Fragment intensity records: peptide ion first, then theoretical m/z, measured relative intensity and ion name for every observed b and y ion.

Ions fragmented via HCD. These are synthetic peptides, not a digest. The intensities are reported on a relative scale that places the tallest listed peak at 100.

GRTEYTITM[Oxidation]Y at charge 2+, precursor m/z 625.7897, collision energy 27
182.081  17 = y1, 214.130  1 = b2, 315.178  1 = b3, 329.117  58 = y2, 354.669  4 = b6^2
411.211  3 = b7^2, 430.164  49 = y3, 444.220  12 = b4, 461.735  11 = b8^2, 535.253  8 = b9^2
543.248  3 = y4, 607.283  19 = b5, 644.296  2 = y5, 708.331  43 = b6, 821.415  100 = b7
922.463  67 = b8, 1069.498  28 = b9

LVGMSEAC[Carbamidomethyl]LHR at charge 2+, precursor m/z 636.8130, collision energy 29
175.119  11 = y1, 213.160  25 = b2, 270.181  28 = b3, 312.178  9 = y2, 425.262  6 = y3
436.706  9 = y7^2, 502.226  8 = y8^2, 530.737  38 = y9^2, 580.271  21 = y10^2, 585.293  11 = y4
656.330  19 = y5, 785.372  14 = y6, 872.404  51 = y7, 1003.445  10 = y8, 1060.466  100 = y9
1098.507  1 = b10, 1159.535  5 = y10

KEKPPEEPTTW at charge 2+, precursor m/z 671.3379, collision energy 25
205.097  34 = y1, 258.145  11 = b2, 306.145  60 = y2, 355.198  2 = b6^2, 386.240  64 = b3
407.193  3 = y3, 419.719  2 = b7^2, 468.245  6 = b8^2, 483.293  9 = b4, 504.245  50 = y4
518.769  19 = b9^2, 542.769  2 = y9^2, 569.293  92 = b10^2, 580.345  1 = b5, 633.288  11 = y5
709.388  17 = b6, 838.430  68 = b7, 859.383  12 = y7, 935.483  4 = b8, 956.436  100 = y8
1036.531  37 = b9, 1084.531  17 = y9, 1137.579  36 = b10, 1213.573  19 = y10

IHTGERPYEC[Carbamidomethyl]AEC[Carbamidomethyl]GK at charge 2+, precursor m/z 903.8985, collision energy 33
147.113  16 = y1, 204.134  42 = y2, 251.150  100 = b2, 352.198  20 = b3, 364.165  92 = y3
493.208  21 = y4, 538.262  6 = b5, 542.265  3 = b9^2, 564.245  14 = y5, 622.280  8 = b10^2
657.798  6 = b11^2, 694.363  21 = b6, 722.320  17 = b12^2, 724.275  20 = y6, 778.827  28 = y13^2
802.335  13 = b13^2, 830.846  10 = b14^2, 847.357  50 = y14^2, 853.318  6 = y7, 954.479  6 = b8
1083.522  17 = b9, 1113.434  17 = y9, 1243.552  7 = b10, 1269.535  9 = y10, 1314.590  14 = b11
1443.632  39 = b12, 1455.599  12 = y12, 1556.647  34 = y13, 1603.663  6 = b13, 1660.684  3 = b14

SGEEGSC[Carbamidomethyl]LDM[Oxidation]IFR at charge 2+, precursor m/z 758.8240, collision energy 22
145.061  6 = b2, 175.119  43 = y1, 274.103  43 = b3, 322.187  53 = y2, 403.146  55 = b4
435.271  19 = y3, 460.167  19 = b5, 547.199  23 = b6, 582.307  24 = y4, 622.276  54 = y10^2
686.797  32 = y11^2, 697.334  65 = y5, 707.230  10 = b7, 715.308  5 = y12^2, 810.418  41 = y6
820.314  20 = b8, 935.341  12 = b9, 970.448  67 = y7, 1057.480  47 = y8, 1082.376  5 = b10
1114.502  100 = y9, 1195.461  20 = b11, 1243.545  19 = y10, 1342.529  12 = b12

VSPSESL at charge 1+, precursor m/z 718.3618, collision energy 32
132.102  5 = y1, 187.108  3 = b2, 219.134  9 = y2, 284.160  2 = b3, 348.177  7 = y3
371.193  2 = b4, 435.209  5 = y4, 500.235  4 = b5, 532.261  100 = y5, 587.267  3 = b6
619.293  11 = y6